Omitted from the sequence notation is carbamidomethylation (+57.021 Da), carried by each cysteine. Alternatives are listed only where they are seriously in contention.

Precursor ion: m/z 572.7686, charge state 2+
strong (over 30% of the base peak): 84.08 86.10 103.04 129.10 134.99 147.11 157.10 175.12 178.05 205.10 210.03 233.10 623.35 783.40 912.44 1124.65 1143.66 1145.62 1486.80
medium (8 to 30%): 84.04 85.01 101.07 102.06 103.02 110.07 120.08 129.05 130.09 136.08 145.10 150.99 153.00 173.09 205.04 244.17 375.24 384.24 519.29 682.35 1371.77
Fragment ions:
175.12 y1 +R
375.24 y3 +VT
519.29 y5 +SG
682.35 y6 +Y
783.40 y7 +T
912.44 y8 +E
233.10 b2 +TM
205.10 a2
84.04 immonium E-H2O
102.06 immonium E
136.08 immonium Y
Proposed peptides:
  TMETYSGVTR, confident
PTMs: none
Chemical formula: C47H77N13O18S
Calculated mass: 1143.5230 Da
Matched intensity: 26%
Backbone bonds with an ion: 6 of 9
Protein's organism: Saccharomyces cerevisiae
Stretches of unproven order: T1-M2, S6-G7, V8-T9

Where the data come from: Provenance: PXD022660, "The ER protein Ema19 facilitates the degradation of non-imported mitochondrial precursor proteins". Organisms in this study: Chlamydomonas reinhardtii and Saccharomyces cerevisiae. Recorded for this sample: material: cell lysate; medium: full medium with 2% glucose; extract: GFP-Trap co-immunoprecipitation, on-bead tryptic digest. Proteins were cut into peptides with trypsin. Measured on Q Exactive HF. Processing: isotope clusters collapsed and converted to charge 1; other peaks left as measured.